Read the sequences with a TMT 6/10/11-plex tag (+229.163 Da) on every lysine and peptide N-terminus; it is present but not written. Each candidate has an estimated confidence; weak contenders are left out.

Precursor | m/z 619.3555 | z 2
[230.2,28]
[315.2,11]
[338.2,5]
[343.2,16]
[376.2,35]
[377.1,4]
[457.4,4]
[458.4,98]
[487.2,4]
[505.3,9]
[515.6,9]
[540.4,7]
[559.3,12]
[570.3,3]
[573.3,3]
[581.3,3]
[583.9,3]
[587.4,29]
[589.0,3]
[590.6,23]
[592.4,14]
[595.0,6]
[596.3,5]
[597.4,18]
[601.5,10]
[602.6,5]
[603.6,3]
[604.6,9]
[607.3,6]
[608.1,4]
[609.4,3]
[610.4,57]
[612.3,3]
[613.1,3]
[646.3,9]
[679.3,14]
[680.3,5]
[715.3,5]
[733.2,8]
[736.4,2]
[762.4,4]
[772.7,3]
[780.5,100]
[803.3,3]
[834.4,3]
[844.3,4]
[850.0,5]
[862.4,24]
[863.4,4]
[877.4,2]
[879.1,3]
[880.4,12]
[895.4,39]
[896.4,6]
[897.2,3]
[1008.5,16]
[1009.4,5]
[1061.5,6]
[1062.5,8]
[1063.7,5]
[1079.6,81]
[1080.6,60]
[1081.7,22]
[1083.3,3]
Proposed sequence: LDTSSEK, probability 0.99
Modifications: only the fixed ones
Elemental formula: C47[13C]8H94N10[15N]2O19
Monoisotopic mass: 1236.6967 Da
Precursor error: -0.2 ppm
Share of listed intensity explained: 52%
Bonds covered: 6 of 6
Precursor neutral mass: 1236.696 Da
Order taken from the database: none
Peaks accounted for: [(780.5, "y_5"), (458.4, "b_2"), (610.4, "p-H2O^2"), (895.4, "y_6"), (376.2, "y_1"), (862.4, "b_6"), (343.2, "b_1"), (592.4, "y_3"), (679.3, "y_4"), (559.3, "b_3"), (315.2, "a_1"), (505.3, "y_2"), (646.3, "b_4"), (896.4, "y_6+i"), (680.3, "y_4+i"), (715.3, "b_5-H2O"), (762.4, "y_5-H2O"), (863.4, "b_6+i"), (377.1, "y_1+i"), (844.3, "b_6-H2O"), (487.2, "y_2-H2O"), (834.4, "a_6"), (877.4, "y_6-H2O")]

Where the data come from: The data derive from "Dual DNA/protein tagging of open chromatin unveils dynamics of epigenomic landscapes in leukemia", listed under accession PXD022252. Organism of origin: Homo sapiens. Biotin-labelled nuclear lysates enriched on streptavidin beads, on-bead LysC/trypsin digestion, TMT labelling, pooling, basic reversed-phase fractionation into 24 fractions; nanoLC on Accucore C18, Orbitrap Fusion with SPS-MS3 TMT quantification. The sample: material: nuclear lysate; extract: streptavidin enrichment of biotin-tagged chromatin proteins. For digestion, trypsin was used. The instrument was LTQ Orbitrap, and the fragmentation method was CID. Low-resolution MS/MS; allow 0.5 m/z on fragment masses.